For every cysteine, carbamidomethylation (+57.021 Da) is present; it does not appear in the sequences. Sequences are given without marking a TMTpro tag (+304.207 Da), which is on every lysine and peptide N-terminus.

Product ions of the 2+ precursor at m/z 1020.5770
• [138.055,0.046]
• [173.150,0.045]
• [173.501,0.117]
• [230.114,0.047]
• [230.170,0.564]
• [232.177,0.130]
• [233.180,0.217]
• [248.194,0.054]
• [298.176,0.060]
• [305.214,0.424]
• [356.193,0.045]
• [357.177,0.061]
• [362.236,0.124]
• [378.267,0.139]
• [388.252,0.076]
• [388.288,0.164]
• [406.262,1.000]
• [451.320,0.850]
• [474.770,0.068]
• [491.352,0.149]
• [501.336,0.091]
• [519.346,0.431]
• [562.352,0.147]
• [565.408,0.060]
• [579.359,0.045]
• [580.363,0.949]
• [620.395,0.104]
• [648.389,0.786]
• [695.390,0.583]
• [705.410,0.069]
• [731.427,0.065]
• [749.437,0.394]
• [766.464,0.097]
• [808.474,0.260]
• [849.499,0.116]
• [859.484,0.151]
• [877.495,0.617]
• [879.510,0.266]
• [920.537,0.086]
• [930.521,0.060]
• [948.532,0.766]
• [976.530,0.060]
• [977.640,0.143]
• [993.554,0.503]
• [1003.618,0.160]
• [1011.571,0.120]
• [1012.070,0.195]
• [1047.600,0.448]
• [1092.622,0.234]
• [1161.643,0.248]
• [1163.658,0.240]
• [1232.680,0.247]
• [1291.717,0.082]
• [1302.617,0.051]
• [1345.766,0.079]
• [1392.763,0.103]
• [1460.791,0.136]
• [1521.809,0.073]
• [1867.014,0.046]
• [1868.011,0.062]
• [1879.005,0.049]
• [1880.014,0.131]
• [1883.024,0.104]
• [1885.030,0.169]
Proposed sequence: TIETQAVNALDEK
Estimated confidence: 99%
Close rivals: none in contention
Error: -0.1 ppm | Intensity explained: 80% | Bond coverage: 12 of 12 | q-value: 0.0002 | Source protein: Leucine zipper transcription factor-like protein 1 (Lztfl1, Q562C6) | Species: Rattus norvegicus | Neutral mass: 2039.139 Da
Annotation:
230.114,int TQ
305.214,whole tag
356.193,int AVNA
378.267,a1
406.262,b1
451.320,y1
491.352,a2
501.336,b2-H2O
519.346,b2
562.352,y2-H2O
580.363,y2
620.395,a3
648.389,b3
695.390,y3
731.427,b4-H2O
749.437,b4
808.474,y4
849.499,a5
859.484,b5-H2O
877.495,b5
879.510,y5
920.537,a6
930.521,b6-H2O
948.532,b6
976.530,y6-NH3
993.554,y6
1011.571,precursor-H2O 2+
1012.070,precursor-NH3 2+
1047.600,b7
1092.622,y7
1161.643,b8
1163.658,y8
1232.680,b9
1291.717,y9
1345.766,b10
1392.763,y10
1460.791,b11
1521.809,y11

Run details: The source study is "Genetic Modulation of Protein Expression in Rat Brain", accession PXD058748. Taxon: Rattus norvegicus. Conditions of this sample: material: whole brain. Digestion: trypsin. Instrument and fragmentation method: Orbitrap Fusion, HCD.